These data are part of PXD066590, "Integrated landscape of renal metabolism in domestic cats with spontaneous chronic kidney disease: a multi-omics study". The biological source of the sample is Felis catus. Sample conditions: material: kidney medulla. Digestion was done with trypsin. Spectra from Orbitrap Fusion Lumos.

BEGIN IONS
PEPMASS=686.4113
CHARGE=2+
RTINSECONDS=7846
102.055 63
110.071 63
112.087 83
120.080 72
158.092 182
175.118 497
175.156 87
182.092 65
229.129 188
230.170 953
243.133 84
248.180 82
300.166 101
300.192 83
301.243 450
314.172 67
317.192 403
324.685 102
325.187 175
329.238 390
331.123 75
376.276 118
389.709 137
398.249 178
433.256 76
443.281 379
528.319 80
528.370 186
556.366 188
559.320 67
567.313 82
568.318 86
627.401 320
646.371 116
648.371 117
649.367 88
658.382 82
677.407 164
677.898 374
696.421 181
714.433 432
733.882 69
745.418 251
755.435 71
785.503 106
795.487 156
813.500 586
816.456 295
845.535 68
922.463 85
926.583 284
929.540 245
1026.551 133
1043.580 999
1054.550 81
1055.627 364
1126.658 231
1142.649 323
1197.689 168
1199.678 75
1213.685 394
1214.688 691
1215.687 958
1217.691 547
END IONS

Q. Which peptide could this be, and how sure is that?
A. [TMT6plex]-VNLASVLEAAR
ID confidence: confident, 99%

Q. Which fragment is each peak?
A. y10 1043.580; intact tag 230.170; b6 813.500; y1 175.118; a1 301.243; b5 714.433; y3 317.192; b1 329.238; b2 443.281; precursor-NH3++ 677.898; b8 1055.627; b4 627.401; y8 816.456; b7 926.583; y7 745.418; y9 929.540; b9 1126.658; y2-NH3 229.129; b3 556.366; a3 528.370; y1-NH3 158.092; b5-H2O 696.421; b10 1197.689; precursor-H2O++ 677.407; b6-H2O 795.487; y10-NH3 1026.551; a6 785.503; y3-NH3 300.166; internal-LE 243.133; Imm-R-NH3 112.087; internal-SVL 300.192; y6 658.382; y5 559.320; internal-LEA 314.172; Imm-E 102.055